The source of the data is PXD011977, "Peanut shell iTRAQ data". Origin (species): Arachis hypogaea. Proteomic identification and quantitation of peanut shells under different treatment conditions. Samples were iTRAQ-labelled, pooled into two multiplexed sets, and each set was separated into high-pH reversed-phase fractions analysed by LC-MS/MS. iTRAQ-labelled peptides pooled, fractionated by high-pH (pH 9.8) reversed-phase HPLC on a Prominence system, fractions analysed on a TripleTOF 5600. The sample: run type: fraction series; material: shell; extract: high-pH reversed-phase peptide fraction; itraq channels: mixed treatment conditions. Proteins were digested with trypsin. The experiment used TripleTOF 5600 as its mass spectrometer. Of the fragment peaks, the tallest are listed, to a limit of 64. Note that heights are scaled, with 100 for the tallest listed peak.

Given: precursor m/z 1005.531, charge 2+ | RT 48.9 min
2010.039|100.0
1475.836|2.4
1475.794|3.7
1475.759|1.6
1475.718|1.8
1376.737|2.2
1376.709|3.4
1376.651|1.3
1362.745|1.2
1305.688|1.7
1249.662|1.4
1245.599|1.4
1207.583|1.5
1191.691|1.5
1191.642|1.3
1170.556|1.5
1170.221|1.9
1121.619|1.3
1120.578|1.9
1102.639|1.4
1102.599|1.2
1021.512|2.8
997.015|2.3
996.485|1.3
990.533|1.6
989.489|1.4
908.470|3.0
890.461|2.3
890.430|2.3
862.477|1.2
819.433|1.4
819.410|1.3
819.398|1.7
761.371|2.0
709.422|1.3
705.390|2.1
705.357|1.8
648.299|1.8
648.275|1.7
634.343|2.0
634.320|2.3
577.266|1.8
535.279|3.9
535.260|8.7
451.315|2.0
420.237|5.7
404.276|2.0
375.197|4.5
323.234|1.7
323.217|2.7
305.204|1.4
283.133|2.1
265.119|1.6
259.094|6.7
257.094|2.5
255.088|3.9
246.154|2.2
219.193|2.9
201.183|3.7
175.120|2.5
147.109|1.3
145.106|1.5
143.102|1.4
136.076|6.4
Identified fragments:
y(1) +R	175.120
y(2) +A	246.154
y(3) +E	375.197
y(5) +SD	577.266
y(6) +A	648.299
y(7) +L	761.371
y(9) +LF	1021.512
y(10) +V	1120.578
y(11) +A	1191.642
y(12) +N	1305.688
y(13) +A	1376.709
y(14) +V	1475.794
b(1) +(itraq8)-D	420.237
b(2) +D	535.260
b(3) +V	634.343
b(4) +A	705.357
b(5) +N	819.410
b(6) +A	890.461
b(8) +VL	1102.599
b(9) +F	1249.662
b(10) +L	1362.745
y(8)-H2O	890.430
prec-NH3^2	997.015
prec	2010.039
ID: (itraq8)-DDVANAVLFLASDEAR
Probability: 0.99
Also possible: -
Mods: an iTRAQ 8-plex tag on the N-terminus; Elemental formula: C80[13C]7H140N23[15N]O30; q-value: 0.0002; Organism: Arachis hypogaea; Order taken from the database: S12-D13